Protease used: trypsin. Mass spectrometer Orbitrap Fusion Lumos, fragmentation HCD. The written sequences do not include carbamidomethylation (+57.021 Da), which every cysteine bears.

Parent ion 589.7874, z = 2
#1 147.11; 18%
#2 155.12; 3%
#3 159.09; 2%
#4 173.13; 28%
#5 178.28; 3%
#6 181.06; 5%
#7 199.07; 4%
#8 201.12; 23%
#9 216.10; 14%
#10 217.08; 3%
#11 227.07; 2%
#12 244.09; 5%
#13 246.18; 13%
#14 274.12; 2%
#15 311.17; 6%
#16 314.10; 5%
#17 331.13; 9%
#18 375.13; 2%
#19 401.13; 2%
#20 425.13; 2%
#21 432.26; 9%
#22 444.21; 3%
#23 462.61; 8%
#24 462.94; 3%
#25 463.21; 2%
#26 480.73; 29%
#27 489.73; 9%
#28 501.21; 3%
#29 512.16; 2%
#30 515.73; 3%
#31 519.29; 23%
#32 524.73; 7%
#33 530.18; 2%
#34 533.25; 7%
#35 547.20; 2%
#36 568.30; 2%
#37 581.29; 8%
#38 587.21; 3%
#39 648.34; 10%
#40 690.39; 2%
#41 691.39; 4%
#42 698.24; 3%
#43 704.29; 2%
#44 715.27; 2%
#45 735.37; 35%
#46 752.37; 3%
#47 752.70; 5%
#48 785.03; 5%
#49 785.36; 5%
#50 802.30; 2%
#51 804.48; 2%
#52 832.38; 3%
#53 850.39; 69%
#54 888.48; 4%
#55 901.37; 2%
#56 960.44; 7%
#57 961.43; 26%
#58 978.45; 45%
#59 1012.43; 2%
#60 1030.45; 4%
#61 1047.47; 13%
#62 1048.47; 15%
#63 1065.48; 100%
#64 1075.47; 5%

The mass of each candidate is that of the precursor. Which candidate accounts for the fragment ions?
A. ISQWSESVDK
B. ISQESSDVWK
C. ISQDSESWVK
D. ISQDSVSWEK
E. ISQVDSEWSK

C

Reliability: 0.99
Fragment assignments:
- y1, 147.11
- imm(W), 159.09
- a2, 173.13
- SE-H2O internal, 199.07
- b2, 201.12
- SQ internal, 216.10
- SE internal, 217.08
- QD internal, 244.09
- y2, 246.18
- SW internal, 274.12
- b3-H2O, 311.17
- SQD internal, 331.13
- y3, 432.26
- b4, 444.21
- y8-H2O++, 480.73
- y8++, 489.73
- y4, 519.29
- y9-NH3++, 524.73
- y9++, 533.25
- y5, 648.34
- y6, 735.37
- y7-H2O, 832.38
- y7, 850.39
- y8-H2O, 960.44
- y8-NH3, 961.43
- y8, 978.45
- y9-H2O, 1047.47
- y9-H2O 13C, 1048.47
- y9, 1065.48